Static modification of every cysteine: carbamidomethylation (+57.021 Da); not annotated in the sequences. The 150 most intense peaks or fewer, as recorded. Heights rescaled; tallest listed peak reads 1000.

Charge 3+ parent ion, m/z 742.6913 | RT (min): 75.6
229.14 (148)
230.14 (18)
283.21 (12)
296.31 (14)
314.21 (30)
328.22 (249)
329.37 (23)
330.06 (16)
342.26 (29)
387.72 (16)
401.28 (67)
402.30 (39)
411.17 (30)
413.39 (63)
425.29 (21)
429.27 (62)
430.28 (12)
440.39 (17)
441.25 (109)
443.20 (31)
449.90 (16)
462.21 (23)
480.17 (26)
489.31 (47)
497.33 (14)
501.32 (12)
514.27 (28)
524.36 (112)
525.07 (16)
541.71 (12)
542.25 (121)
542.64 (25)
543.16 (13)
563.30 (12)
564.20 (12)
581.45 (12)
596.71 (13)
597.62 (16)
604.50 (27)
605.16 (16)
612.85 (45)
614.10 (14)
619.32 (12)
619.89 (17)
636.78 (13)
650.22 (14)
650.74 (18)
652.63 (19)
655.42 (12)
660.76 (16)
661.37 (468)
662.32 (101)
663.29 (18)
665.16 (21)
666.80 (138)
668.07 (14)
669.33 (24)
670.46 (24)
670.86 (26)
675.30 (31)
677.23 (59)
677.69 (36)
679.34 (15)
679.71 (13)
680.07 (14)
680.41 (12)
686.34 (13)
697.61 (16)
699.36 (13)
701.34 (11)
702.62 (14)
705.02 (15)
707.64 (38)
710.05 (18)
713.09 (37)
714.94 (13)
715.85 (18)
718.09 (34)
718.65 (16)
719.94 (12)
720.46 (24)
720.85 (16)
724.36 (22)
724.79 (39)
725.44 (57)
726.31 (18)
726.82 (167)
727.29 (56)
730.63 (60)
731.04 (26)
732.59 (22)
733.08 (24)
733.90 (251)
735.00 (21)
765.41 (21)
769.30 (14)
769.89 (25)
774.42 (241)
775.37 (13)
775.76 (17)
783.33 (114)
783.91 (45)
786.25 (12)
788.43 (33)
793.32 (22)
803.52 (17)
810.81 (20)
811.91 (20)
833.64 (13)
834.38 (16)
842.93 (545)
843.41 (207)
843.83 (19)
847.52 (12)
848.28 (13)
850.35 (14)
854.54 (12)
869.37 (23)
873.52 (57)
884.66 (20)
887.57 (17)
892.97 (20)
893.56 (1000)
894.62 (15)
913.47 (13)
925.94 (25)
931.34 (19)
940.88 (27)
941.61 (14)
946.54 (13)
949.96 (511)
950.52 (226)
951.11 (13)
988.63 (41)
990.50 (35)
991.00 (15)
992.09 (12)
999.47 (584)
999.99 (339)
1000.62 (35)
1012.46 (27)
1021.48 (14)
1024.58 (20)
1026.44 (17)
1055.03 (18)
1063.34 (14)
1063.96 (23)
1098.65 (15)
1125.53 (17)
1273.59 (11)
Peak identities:
| m/z | ion |
|---|---|
| 489.31 | y4 |
| 661.37 | y6 +GD |
| 774.42 | y7 +I |
| 873.52 | y8 +V |
| 988.63 | y9 +D |
| 842.93 | y15 2+ |
| 893.56 | y16 2+ +T |
| 949.96 | y17 2+ +I |
| 999.47 | y18 2+ +V |
| 666.80 | y18 3+ |
| 1063.96 | y19 2+ +E |
| 229.14 | b2 +VE |
| 328.22 | b3 +V |
| 441.25 | b4 +I |
| 542.25 | b5 +T |
| 726.82 | b13 2+ |
| 783.33 | b14 2+ +I |
| 811.91 | b15 2+ +G |
| 925.94 | b17 2+ +DI |
| 524.36 | b5-H2O |
| 662.32 | y6 13C |
| 775.37 | y7 13C |
Possible peptides:
1) VEVITPEEHM(+15.99)GDVIGDINSR (99%)
Mods: oxidation on M10; Calculated mass: 2225.0634 Da; Precursor mass error: -5.1 ppm; Share of listed intensity explained: 56%; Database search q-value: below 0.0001; Measured neutral mass: 2225.052 Da; Order not fixed by the main ion series: P6-G11, N18-R20

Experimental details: The sample was sourced from Prymnesium parvum. Lyophilized cells lysed in urea/SDS buffer, sonicated, reduced (DTT), alkylated (IAA), trypsin digested; nanoLC C18 (150 mm) 183-min gradient, Orbitrap Fusion positive mode, data-dependent HCD with ion-trap MS2. Recorded for this sample: strain: 12B1; material: lyophilized cell pellet; extract: tryptic peptides (urea/SDS lysate). Enzymatic digestion was performed using trypsin. Fragmentation: CID; instrument: Orbitrap Fusion. Fragment masses are of low resolution, good to about 0.5 m/z.